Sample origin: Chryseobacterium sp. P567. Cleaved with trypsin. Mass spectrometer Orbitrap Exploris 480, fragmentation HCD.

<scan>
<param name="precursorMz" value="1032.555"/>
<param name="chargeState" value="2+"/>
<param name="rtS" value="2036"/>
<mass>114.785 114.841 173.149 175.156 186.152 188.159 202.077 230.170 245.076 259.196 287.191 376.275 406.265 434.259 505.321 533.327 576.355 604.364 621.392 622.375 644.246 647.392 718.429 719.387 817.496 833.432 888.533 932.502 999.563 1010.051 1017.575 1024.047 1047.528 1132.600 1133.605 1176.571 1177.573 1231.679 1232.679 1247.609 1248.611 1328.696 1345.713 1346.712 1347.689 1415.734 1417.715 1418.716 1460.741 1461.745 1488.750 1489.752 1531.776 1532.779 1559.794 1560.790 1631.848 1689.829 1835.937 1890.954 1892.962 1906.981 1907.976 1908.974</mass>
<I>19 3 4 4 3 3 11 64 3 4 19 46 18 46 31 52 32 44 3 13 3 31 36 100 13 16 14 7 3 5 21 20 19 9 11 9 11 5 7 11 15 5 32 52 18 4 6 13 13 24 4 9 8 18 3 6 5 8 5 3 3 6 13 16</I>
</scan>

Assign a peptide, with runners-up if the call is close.
[TMT6plex]-GFVAN[Deamidated]NVDEAVAAAEK[TMT6plex]
Confidence in the match: 99%

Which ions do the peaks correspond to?
230.17: intact tag
245.08: internal DE
259.20: a1
287.19: b1
376.28: y1
406.27: a2
434.26: b2
505.32: y2
533.33: b3
576.36: y3
604.36: b4
647.39: y4
718.43: y5
719.39: b5
817.50: y6
833.43: b6
888.53: y7
932.50: b7
999.56: y8-H2O
1017.58: y8
1024.05: parent-NH3 2+
1047.53: b8
1132.60: y9
1133.61: y9 isotope
1176.57: b9
1177.57: b9 isotope
1231.68: y10
1232.68: y10 isotope
1247.61: b10
1248.61: b10 isotope
1328.70: y11-NH3
1345.71: y11
1346.71: y11 isotope
1417.72: b12
1460.74: y12
1488.75: b13
1531.78: y13
1559.79: b14

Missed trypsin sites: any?
Missed sites: 0.

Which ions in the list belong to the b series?
b1, b2, b3, b4, b5, b6, b7, b8, b9, b10, b12, b13 and b14.